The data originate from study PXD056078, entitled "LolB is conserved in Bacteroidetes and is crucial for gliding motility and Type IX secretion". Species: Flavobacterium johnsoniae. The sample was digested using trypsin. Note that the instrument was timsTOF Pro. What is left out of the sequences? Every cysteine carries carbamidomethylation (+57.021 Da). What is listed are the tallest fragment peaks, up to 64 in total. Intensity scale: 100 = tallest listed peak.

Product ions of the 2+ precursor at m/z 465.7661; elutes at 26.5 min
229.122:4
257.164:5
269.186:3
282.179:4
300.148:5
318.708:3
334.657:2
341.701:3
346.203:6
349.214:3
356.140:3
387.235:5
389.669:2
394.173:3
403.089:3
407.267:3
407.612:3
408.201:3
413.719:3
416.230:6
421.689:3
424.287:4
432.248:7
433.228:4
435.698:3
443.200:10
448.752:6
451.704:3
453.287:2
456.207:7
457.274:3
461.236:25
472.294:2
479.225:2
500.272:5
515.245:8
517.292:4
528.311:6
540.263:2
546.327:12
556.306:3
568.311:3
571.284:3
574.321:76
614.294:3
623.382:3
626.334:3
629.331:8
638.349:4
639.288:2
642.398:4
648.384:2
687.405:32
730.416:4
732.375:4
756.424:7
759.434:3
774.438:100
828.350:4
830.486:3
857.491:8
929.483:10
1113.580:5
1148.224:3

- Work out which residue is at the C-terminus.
  It is lysine (K).

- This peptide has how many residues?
  9 residues in total.

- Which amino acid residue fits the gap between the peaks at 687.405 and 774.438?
  The gap comes to 87.033. The residue that fits is serine (S), residue mass 87.032.

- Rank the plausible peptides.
  GVSLLDAQK
Conf.: 99%

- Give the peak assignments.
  {"y_4": 461.24, "y_5": 574.32, "y_6": 687.41, "y_7": 774.44, "y_5-H2O": 556.31, "y_7-H2O": 756.42, "b_7-H2O": 638.35}

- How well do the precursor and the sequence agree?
  The error is -0.6 ppm relative to the theoretical m/z of 465.7664.